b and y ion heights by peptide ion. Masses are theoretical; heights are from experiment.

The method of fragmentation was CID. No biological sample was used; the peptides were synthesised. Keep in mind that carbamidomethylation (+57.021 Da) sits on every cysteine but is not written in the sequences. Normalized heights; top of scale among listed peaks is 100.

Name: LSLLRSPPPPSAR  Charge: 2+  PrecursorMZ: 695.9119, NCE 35
mz 721.40, abundance 100, ann y7;
mz 808.43, abundance 69, ann y8;
mz 583.39, abundance 41, ann b5;
mz 670.42, abundance 36, ann b6;
mz 624.35, abundance 19, ann y6;
mz 1216.70, abundance 19, ann b12;
mz 527.29, abundance 11, ann y5;
mz 432.77, abundance 10, ann b8^2+;
mz 864.53, abundance 8, ann b8;
mz 595.85, abundance 7, ann y11^2+;
mz 539.31, abundance 6, ann y10^2+;
mz 481.30, abundance 6, ann b9^2+;
mz 639.37, abundance 6, ann y12^2+;
mz 361.20, abundance 6, ann y7^2+;
mz 430.24, abundance 5, ann y4;
mz 961.58, abundance 5, ann b9;
mz 1145.67, abundance 5, ann b11;
mz 314.21, abundance 5, ann b3;
mz 767.48, abundance 5, ann b7;
mz 573.34, abundance 5, ann b11^2+;
mz 482.77, abundance 4, ann y9^2+;
mz 427.29, abundance 4, ann b4;
mz 529.82, abundance 3, ann b10^2+;
mz 384.24, abundance 3, ann b7^2+;
mz 964.53, abundance 2, ann y9;
mz 246.16, abundance 2, ann y2;
mz 1077.62, abundance 1, ann y10;
mz 404.72, abundance 1, ann y8^2+;
mz 1190.70, abundance 1, ann y11;
mz 333.19, abundance 1, ann y3;
mz 201.12, abundance 1, ann b2;
mz 1058.64, abundance 1, ann b10;
mz 1277.73, abundance 1, ann y12

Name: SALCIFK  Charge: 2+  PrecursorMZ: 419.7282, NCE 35
mz 680.38, abundance 100, ann y5;
mz 159.08, abundance 29, ann b2;
mz 567.30, abundance 26, ann y4;
mz 340.69, abundance 25, ann y5^2+;
mz 294.18, abundance 12, ann y2;
mz 692.34, abundance 9, ann b6;
mz 147.11, abundance 8, ann y1;
mz 272.16, abundance 7, ann b3;
mz 376.21, abundance 6, ann y6^2+;
mz 407.27, abundance 6, ann y3;
mz 545.28, abundance 5, ann b5;
mz 751.42, abundance 2, ann y6;
mz 432.19, abundance 2, ann b4;
mz 284.15, abundance 1, ann y4^2+

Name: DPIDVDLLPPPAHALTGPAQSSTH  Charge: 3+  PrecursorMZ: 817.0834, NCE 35
mz 784.89, abundance 100, ann y16^2+;
mz 881.46, abundance 34, ann b8;
mz 841.44, abundance 11, ann y17^2+;
mz 955.49, abundance 10, ann y19^2+;
mz 768.38, abundance 8, ann b7;
mz 897.98, abundance 4, ann y18^2+;
mz 540.27, abundance 4, ann b5;
mz 1005.03, abundance 3, ann y20^2+;
mz 736.37, abundance 3, ann y15^2+;
mz 441.20, abundance 2, ann b4;
mz 655.29, abundance 2, ann b6;
mz 885.41, abundance 2, ann y9;
mz 727.34, abundance 2, ann y7;
mz 687.84, abundance 1, ann y14^2+;
mz 326.17, abundance 1, ann b3;
mz 782.92, abundance 1, ann b15^2+;
mz 861.96, abundance 1, ann b17^2+;
mz 833.45, abundance 1, ann b16^2+;
mz 978.51, abundance 1, ann b9;
mz 443.21, abundance 1, ann y9^2+;
mz 998.49, abundance 1, ann y10;
mz 1069.53, abundance 1, ann y11;
mz 1053.55, abundance 1, ann b21^2+;
mz 726.38, abundance 1, ann b14^2+;
mz 690.86, abundance 1, ann b13^2+;
mz 603.80, abundance 1, ann y12^2+;
mz 431.19, abundance 1, ann y4;
mz 559.25, abundance 1, ann y5;
mz 364.17, abundance 1, ann y7^2+;
mz 1010.03, abundance 1, ann b20^2+;
mz 344.16, abundance 1, ann y3;
mz 630.28, abundance 1, ann y6;
mz 946.00, abundance 1, ann b19^2+;
mz 1471.73, abundance 1, ann y15;
mz 1075.57, abundance 1, ann b10;
mz 639.32, abundance 1, ann y13^2+;
mz 1206.59, abundance 1, ann y12;
mz 1147.59, abundance 1, ann b23^2+;
mz 1374.68, abundance 1, ann y14;
mz 1568.78, abundance 1, ann y16;
mz 1243.66, abundance 1, ann b12;
mz 257.12, abundance 1, ann y2;
mz 1277.62, abundance 1, ann y13;
mz 910.48, abundance 1, ann b18^2+;
mz 1665.88, abundance 1, ann b16;
mz 1167.61, abundance 1, ann y23^2+;
mz 1380.72, abundance 1, ann b13;
mz 280.13, abundance 1, ann y5^2+

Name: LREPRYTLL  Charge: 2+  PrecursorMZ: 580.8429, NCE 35
mz 524.30, abundance 100, ann y8^2+;
mz 762.45, abundance 63, ann y6;
mz 399.24, abundance 30, ann b3;
mz 891.49, abundance 14, ann y7;
mz 270.19, abundance 12, ann b2;
mz 515.30, abundance 12, ann b8^2+;
mz 326.70, abundance 8, ann b5^2+;
mz 458.75, abundance 8, ann b7^2+;
mz 245.19, abundance 3, ann y2;
mz 652.39, abundance 2, ann b5;
mz 408.23, abundance 1, ann b6^2+;
mz 496.29, abundance 1, ann b4;
mz 665.40, abundance 1, ann y5;
mz 1029.58, abundance 1, ann b8;
mz 509.30, abundance 1, ann y4;
mz 916.50, abundance 1, ann b7;
mz 1047.59, abundance 1, ann y8;
mz 346.23, abundance 1, ann y3;
mz 815.45, abundance 1, ann b6;
mz 333.20, abundance 1, ann y5^2+

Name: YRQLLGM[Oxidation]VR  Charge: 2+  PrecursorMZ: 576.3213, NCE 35
mz 561.31, abundance 100, ann b4;
mz 832.47, abundance 70, ann y7;
mz 478.24, abundance 51, ann y4;
mz 977.52, abundance 39, ann b8;
mz 320.17, abundance 38, ann b2;
mz 448.23, abundance 34, ann b3;
mz 674.40, abundance 32, ann b5;
mz 591.33, abundance 29, ann y5;
mz 878.46, abundance 23, ann b7;
mz 175.12, abundance 23, ann y1;
mz 489.27, abundance 21, ann b8^2+;
mz 704.41, abundance 18, ann y6;
mz 731.42, abundance 12, ann b6;
mz 274.19, abundance 12, ann y2;
mz 296.17, abundance 9, ann y5^2+;
mz 421.22, abundance 9, ann y3;
mz 494.79, abundance 7, ann y8^2+;
mz 337.70, abundance 7, ann b5^2+;
mz 988.57, abundance 6, ann y8;
mz 366.21, abundance 2, ann b6^2+;
mz 281.16, abundance 1, ann b4^2+

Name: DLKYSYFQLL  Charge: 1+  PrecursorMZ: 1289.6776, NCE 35
mz 1158.58, abundance 100, ann b9;
mz 1045.50, abundance 38, ann b8;
mz 1174.65, abundance 34, ann y9;
mz 917.44, abundance 24, ann b7;
mz 770.37, abundance 18, ann b6;
mz 770.41, abundance 18, ann y6;
mz 1061.57, abundance 17, ann y8;
mz 520.28, abundance 7, ann b4;
mz 520.31, abundance 7, ann y4;
mz 607.31, abundance 5, ann b5;
mz 933.47, abundance 5, ann y7;
mz 683.38, abundance 2, ann y5;
mz 373.24, abundance 1, ann y3;
mz 357.21, abundance 1, ann b3

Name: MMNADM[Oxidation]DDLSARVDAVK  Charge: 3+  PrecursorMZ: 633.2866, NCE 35
mz 818.39, abundance 100, ann y15^2+;
mz 761.36, abundance 22, ann y14^2+;
mz 725.85, abundance 21, ann y13^2+;
mz 883.91, abundance 20, ann y16^2+;
mz 537.30, abundance 7, ann y10^2+;
mz 668.33, abundance 6, ann y12^2+;
mz 479.79, abundance 5, ann y9^2+;
mz 263.09, abundance 5, ann b2;
mz 594.81, abundance 4, ann y11^2+;
mz 876.37, abundance 3, ann b16^2+;
mz 377.13, abundance 3, ann b3;
mz 448.17, abundance 2, ann b4;
mz 317.22, abundance 2, ann y3;
mz 791.32, abundance 2, ann b14^2+;
mz 563.20, abundance 2, ann b5;
mz 826.84, abundance 2, ann b15^2+;
mz 531.31, abundance 1, ann y5;
mz 940.28, abundance 1, ann b8;
mz 246.18, abundance 1, ann y2;
mz 423.25, abundance 1, ann y8^2+;
mz 958.57, abundance 1, ann y9;
mz 432.25, abundance 1, ann y4;
mz 710.23, abundance 1, ann b6;
mz 733.81, abundance 1, ann b13^2+;
mz 1073.59, abundance 1, ann y10;
mz 379.73, abundance 1, ann y7^2+;
mz 845.48, abundance 1, ann y8;
mz 758.45, abundance 1, ann y7;
mz 684.27, abundance 1, ann b12^2+;
mz 344.21, abundance 1, ann y6^2+;
mz 266.16, abundance 1, ann y5^2+;
mz 1053.37, abundance 1, ann b9;
mz 1450.68, abundance 1, ann y13;
mz 1188.62, abundance 1, ann y11;
mz 1140.40, abundance 1, ann b10;
mz 1521.72, abundance 1, ann y14;
mz 1367.54, abundance 1, ann b12;
mz 1211.44, abundance 1, ann b11

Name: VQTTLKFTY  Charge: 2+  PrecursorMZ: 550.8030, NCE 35
mz 873.47, abundance 100, ann y7;
mz 919.52, abundance 40, ann b8;
mz 228.13, abundance 32, ann b2;
mz 772.42, abundance 18, ann y6;
mz 182.08, abundance 15, ann y1;
mz 818.48, abundance 13, ann b7;
mz 671.38, abundance 12, ann y5;
mz 671.41, abundance 12, ann b6;
mz 460.27, abundance 12, ann b8^2+;
mz 283.13, abundance 9, ann y2;
mz 329.18, abundance 8, ann b3;
mz 501.27, abundance 8, ann y8^2+;
mz 430.20, abundance 7, ann y3;
mz 430.23, abundance 7, ann b4;
mz 558.29, abundance 7, ann y4;
mz 543.31, abundance 7, ann b5;
mz 437.24, abundance 3, ann y7^2+;
mz 1001.53, abundance 1, ann y8;
mz 386.72, abundance 1, ann y6^2+;
mz 279.65, abundance 1, ann y4^2+;
mz 336.19, abundance 1, ann y5^2+;
mz 336.21, abundance 1, ann b6^2+

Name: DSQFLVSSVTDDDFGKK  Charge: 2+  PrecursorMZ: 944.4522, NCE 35
mz 1198.56, abundance 100, ann y11;
mz 1297.63, abundance 48, ann y12;
mz 886.94, abundance 35, ann y16^2+;
mz 925.43, abundance 35, ann y8;
mz 1111.53, abundance 29, ann y10;
mz 709.35, abundance 23, ann y6;
mz 479.30, abundance 19, ann y4;
mz 1024.49, abundance 18, ann y9;
mz 591.28, abundance 18, ann b5;
mz 690.35, abundance 17, ann b6;
mz 1410.71, abundance 15, ann y13;
mz 779.39, abundance 14, ann y14^2+;
mz 594.32, abundance 13, ann y5;
mz 478.19, abundance 12, ann b4;
mz 824.38, abundance 11, ann y7;
mz 777.38, abundance 8, ann b7;
mz 1557.78, abundance 7, ann y14;
mz 705.86, abundance 6, ann y13^2+;
mz 843.42, abundance 4, ann y15^2+;
mz 1409.61, abundance 3, ann b13;
mz 331.12, abundance 3, ann b3;
mz 864.41, abundance 3, ann b8;
mz 556.27, abundance 3, ann y10^2+;
mz 1064.53, abundance 3, ann b10;
mz 1294.58, abundance 3, ann b12;
mz 332.23, abundance 3, ann y3;
mz 1179.55, abundance 2, ann b11;
mz 963.48, abundance 2, ann b9;
mz 649.32, abundance 2, ann y12^2+;
mz 1613.70, abundance 2, ann b15;
mz 1556.68, abundance 1, ann b14;
mz 463.22, abundance 1, ann y8^2+;
mz 1741.79, abundance 1, ann b16;
mz 871.40, abundance 1, ann b16^2+;
mz 275.21, abundance 1, ann y2

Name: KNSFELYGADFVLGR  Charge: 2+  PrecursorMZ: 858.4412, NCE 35
mz 834.45, abundance 100, ann y8;
mz 997.51, abundance 87, ann y9;
mz 591.36, abundance 54, ann y5;
mz 1110.59, abundance 49, ann y10;
mz 1125.52, abundance 33, ann b10;
mz 1239.64, abundance 26, ann y11;
mz 882.44, abundance 22, ann b7;
mz 1587.78, abundance 20, ann y14;
mz 719.37, abundance 20, ann b6;
mz 1473.74, abundance 19, ann y13;
mz 706.39, abundance 18, ann y6;
mz 777.43, abundance 15, ann y7;
mz 1386.71, abundance 10, ann y12;
mz 606.29, abundance 9, ann b5;
mz 1010.49, abundance 7, ann b9;
mz 794.39, abundance 7, ann y14^2+;
mz 345.22, abundance 6, ann y3;
mz 1371.66, abundance 6, ann b12;
mz 444.29, abundance 6, ann y4;
mz 1484.74, abundance 4, ann b13;
mz 737.37, abundance 4, ann y13^2+;
mz 477.25, abundance 4, ann b4;
mz 939.46, abundance 3, ann b8;
mz 1272.59, abundance 3, ann b11;
mz 1541.76, abundance 2, ann b14;
mz 330.18, abundance 2, ann b3;
mz 771.39, abundance 2, ann b14^2+;
mz 243.15, abundance 1, ann b2;
mz 555.80, abundance 1, ann y10^2+;
mz 563.26, abundance 1, ann b10^2+;
mz 470.23, abundance 1, ann b8^2+;
mz 499.26, abundance 1, ann y9^2+;
mz 505.75, abundance 1, ann b9^2+;
mz 742.87, abundance 1, ann b13^2+;
mz 441.72, abundance 1, ann b7^2+